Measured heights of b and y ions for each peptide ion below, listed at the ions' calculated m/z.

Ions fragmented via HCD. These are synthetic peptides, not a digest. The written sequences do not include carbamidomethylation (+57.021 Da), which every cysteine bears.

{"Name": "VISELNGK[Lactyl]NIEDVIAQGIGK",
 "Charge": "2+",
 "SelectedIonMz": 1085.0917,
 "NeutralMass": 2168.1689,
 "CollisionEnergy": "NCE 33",
 "productMz": [147.113, 204.134, 213.160, 300.192, 317.218, 374.240, 429.234, 502.298, 542.318, 573.336, 686.420, 785.488, 900.515, 1029.557, 1142.642, 1256.684, 1384.695, 1456.801, 1513.822],
 "height": [162, 544, 438, 256, 174, 831, 309, 336, 76, 1000, 397, 174, 260, 567, 232, 411, 92, 53, 213],
 "ion": ["y1", "y2", "b2", "b3", "y3", "y4", "b4", "y5", "b5", "y6", "y7", "y8", "y9", "y10", "y11", "y12", "b12", "y13", "y14"]}

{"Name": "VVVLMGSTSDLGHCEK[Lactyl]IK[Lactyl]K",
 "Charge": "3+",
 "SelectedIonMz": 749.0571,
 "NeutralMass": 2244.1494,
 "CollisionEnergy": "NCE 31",
 "productMz": [147.113, 199.144, 298.213, 347.229, 411.297, 460.313, 542.337, 572.295, 599.359, 660.429, 729.867, 789.472, 852.417, 917.937, 949.502, 1102.581, 1143.583, 1458.726, 1703.827],
 "height": [131, 1000, 513, 313, 110, 90, 6, 6, 5, 52, 2, 27, 82, 5, 13, 4, 86, 4, 4],
 "ion": ["y1", "b2", "b3", "y2", "b4", "y3", "b5", "y8²⁺", "b6", "y4", "y11²⁺", "y5", "y14²⁺", "y15²⁺", "y6", "b11", "y8", "y11", "y14"]}

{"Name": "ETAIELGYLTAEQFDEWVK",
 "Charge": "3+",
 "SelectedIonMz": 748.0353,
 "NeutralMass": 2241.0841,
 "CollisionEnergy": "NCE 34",
 "productMz": [147.113, 231.098, 246.181, 302.135, 415.219, 432.261, 544.261, 561.303, 676.330, 714.367, 823.398, 877.430, 951.457, 1080.500, 1151.537, 1252.584],
 "height": [766, 298, 219, 418, 300, 373, 245, 411, 294, 256, 965, 578, 505, 1000, 802, 593],
 "ion": ["y1", "b2", "y2", "b3", "b4", "y3", "b5", "y4", "y5", "b7", "y6", "b8", "y7", "y8", "y9", "y10"]}

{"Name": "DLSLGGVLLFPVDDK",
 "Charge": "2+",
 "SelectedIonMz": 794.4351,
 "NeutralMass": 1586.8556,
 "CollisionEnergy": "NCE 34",
 "productMz": [147.113, 229.118, 262.140, 316.150, 377.167, 476.235, 543.277, 573.288, 642.346, 720.356, 833.440, 946.524, 1045.593, 1102.614, 1159.636, 1272.720, 1359.752],
 "height": [57, 256, 95, 181, 170, 19, 29, 1000, 30, 368, 172, 215, 36, 93, 235, 40, 38],
 "ion": ["y1", "b2", "y2", "b3", "y3", "y4", "b6", "y5", "b7", "y6", "y7", "y8", "y9", "y10", "y11", "y12", "y13"]}

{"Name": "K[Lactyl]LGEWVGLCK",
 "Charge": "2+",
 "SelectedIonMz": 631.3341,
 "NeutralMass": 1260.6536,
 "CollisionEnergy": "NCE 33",
 "productMz": [147.113, 314.207, 371.229, 477.249, 500.271, 686.351, 785.419, 842.441, 948.461, 955.525],
 "height": [730, 1000, 879, 593, 385, 226, 95, 128, 527, 79],
 "ion": ["y1", "b2", "b3", "y4", "b4", "b5", "b6", "b7", "y8", "b8"]}

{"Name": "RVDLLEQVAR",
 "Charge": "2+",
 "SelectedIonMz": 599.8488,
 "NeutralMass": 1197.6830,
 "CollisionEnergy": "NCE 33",
 "productMz": [175.119, 246.156, 256.177, 299.190, 345.224, 363.711, 371.204, 427.740, 473.283, 484.288, 597.372, 602.326, 715.410, 726.414, 828.494, 854.473, 943.521, 953.541, 1024.579, 1042.589],
 "height": [1000, 73, 68, 49, 32, 100, 897, 45, 266, 148, 270, 96, 128, 410, 948, 460, 326, 223, 408, 369],
 "ion": ["y1", "y2", "b2", "b5²⁺", "y3", "b6²⁺", "b3", "b7²⁺", "y4", "b4", "b5", "y5", "y6", "b6", "y7", "b7", "y8", "b8", "b9", "y9"]}

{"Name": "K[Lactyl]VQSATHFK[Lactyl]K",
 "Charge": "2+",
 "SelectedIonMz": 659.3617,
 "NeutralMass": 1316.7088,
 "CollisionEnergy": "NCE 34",
 "productMz": [147.113, 300.192, 347.229, 402.224, 412.717, 428.250, 494.297, 509.769, 515.282, 559.304, 586.309, 631.356, 687.367, 732.404, 803.441, 824.426, 890.473, 971.495, 1018.532, 1117.600, 1171.611],
 "height": [151, 670, 355, 11, 23, 278, 242, 94, 37, 39, 52, 333, 23, 337, 318, 51, 917, 155, 1000, 403, 99],
 "ion": ["y1", "b2", "y2", "y6²⁺", "b7²⁺", "b3", "y3", "y8²⁺", "b4", "y9²⁺", "b9²⁺", "y4", "b6", "y5", "y6", "b7", "y7", "b8", "y8", "y9", "b9"]}

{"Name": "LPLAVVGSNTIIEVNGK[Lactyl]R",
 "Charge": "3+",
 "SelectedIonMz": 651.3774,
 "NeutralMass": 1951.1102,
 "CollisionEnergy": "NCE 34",
 "productMz": [175.119, 211.144, 324.228, 375.235, 395.265, 432.257, 444.251, 494.334, 546.299, 593.402, 645.368, 650.424, 737.456, 774.410, 851.499, 887.495, 889.507, 952.546, 1000.579, 1065.630, 1101.626, 1178.714],
 "height": [180, 69, 24, 18, 86, 148, 11, 203, 409, 135, 479, 45, 49, 739, 118, 1000, 80, 253, 93, 68, 10, 9],
 "ion": ["y1", "b2", "b3", "y2", "b4", "y3", "y7²⁺", "b5", "y4", "b6", "y5", "b7", "b8", "y6", "b9", "y7", "b17²⁺", "b10", "y8", "b11", "y9", "b12"]}

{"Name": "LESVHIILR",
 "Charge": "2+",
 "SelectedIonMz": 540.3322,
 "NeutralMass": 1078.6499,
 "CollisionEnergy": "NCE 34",
 "productMz": [175.119, 243.134, 288.203, 326.219, 330.166, 375.753, 401.287, 419.269, 483.790, 514.371, 566.293, 651.430, 679.377, 750.498, 792.461, 837.531, 966.573],
 "height": [285, 499, 117, 667, 240, 123, 297, 313, 193, 575, 119, 990, 73, 208, 39, 1000, 252],
 "ion": ["y1", "b2", "y2", "y5²⁺", "b3", "y6²⁺", "y3", "y7²⁺", "y8²⁺", "y4", "b5", "y5", "b6", "y6", "b7", "y7", "y8"]}

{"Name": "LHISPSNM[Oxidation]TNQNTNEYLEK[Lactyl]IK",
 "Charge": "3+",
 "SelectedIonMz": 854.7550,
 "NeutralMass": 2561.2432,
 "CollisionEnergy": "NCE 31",
 "productMz": [147.113, 251.150, 260.197, 274.663, 318.179, 364.234, 375.201, 433.255, 448.718, 451.266, 460.313, 499.242, 554.798, 556.264, 589.356, 620.293, 635.351, 677.314, 702.440, 727.838, 749.394, 784.860, 849.381, 865.503, 896.429, 907.435, 930.913, 994.546, 997.477, 1007.973, 1051.976, 1100.015, 1108.589, 1111.520, 1156.557, 1209.636, 1239.579, 1323.679, 1353.622, 1451.738, 1454.669, 1565.781, 1666.828, 1697.755, 1860.818],
 "height": [286, 1000, 169, 1, 3, 469, 50, 79, 109, 248, 196, 36, 6, 62, 249, 53, 51, 24, 282, 45, 114, 3, 26, 350, 90, 32, 6, 133, 98, 20, 3, 3, 155, 75, 2, 203, 21, 107, 29, 37, 7, 12, 2, 4, 5],
 "ion": ["y1", "b2", "y2", "b5²⁺", "b6²⁺", "b3", "b7²⁺", "y6²⁺", "b8²⁺", "b4", "y3", "b9²⁺", "y8²⁺", "b10²⁺", "y4", "b11²⁺", "b6", "b12²⁺", "y5", "b13²⁺", "b7", "b14²⁺", "b15²⁺", "y6", "b8", "y14²⁺", "b16²⁺", "y7", "b9", "y16²⁺", "b18²⁺", "y18²⁺", "y8", "b10", "y19²⁺", "y9", "b11", "y10", "b12", "y11", "b13", "y12", "y13", "b15", "b16"]}

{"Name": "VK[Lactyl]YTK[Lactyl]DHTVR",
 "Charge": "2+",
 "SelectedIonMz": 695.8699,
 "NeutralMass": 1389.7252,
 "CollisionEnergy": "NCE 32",
 "productMz": [175.119, 274.187, 300.192, 375.235, 414.222, 463.255, 464.746, 512.294, 546.278, 564.303, 627.321, 646.336, 764.419, 827.437, 879.446, 928.485, 1016.505, 1091.548, 1117.552, 1216.621, 1291.664],
 "height": [154, 75, 739, 86, 22, 103, 72, 342, 241, 21, 166, 302, 9, 161, 7, 425, 10, 1000, 22, 8, 30],
 "ion": ["y1", "y2", "b2", "y3", "y6²⁺", "b3", "y7²⁺", "y4", "y8²⁺", "b4", "y5", "y9²⁺", "b5", "y6", "b6", "y7", "b7", "y8", "b8", "b9", "y9"]}

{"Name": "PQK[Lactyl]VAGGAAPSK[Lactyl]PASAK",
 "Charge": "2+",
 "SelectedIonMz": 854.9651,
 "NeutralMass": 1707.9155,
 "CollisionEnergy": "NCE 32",
 "productMz": [147.113, 218.150, 226.119, 305.182, 376.219, 426.235, 426.732, 429.240, 473.272, 525.303, 557.299, 596.340, 673.388, 710.383, 742.409, 746.394, 760.420, 781.420, 806.439, 852.457, 857.473, 928.510, 999.547, 1036.542, 1056.568, 1113.590, 1184.627, 1236.658, 1283.695, 1333.711, 1483.812, 1491.780],
 "height": [52, 112, 338, 152, 43, 1000, 34, 24, 747, 419, 21, 207, 59, 54, 31, 14, 55, 49, 7, 223, 482, 233, 79, 31, 138, 390, 658, 53, 153, 20, 85, 14],
 "ion": ["y1", "y2", "b2", "y3", "y4", "b3", "b9²⁺", "y8²⁺", "y5", "b4", "y12²⁺", "b5", "y6", "b7", "y15²⁺", "b15²⁺", "y7", "b8", "y16²⁺", "b9", "y8", "y9", "y10", "b11", "y11", "y12", "y13", "b12", "y14", "b13", "y15", "b15"]}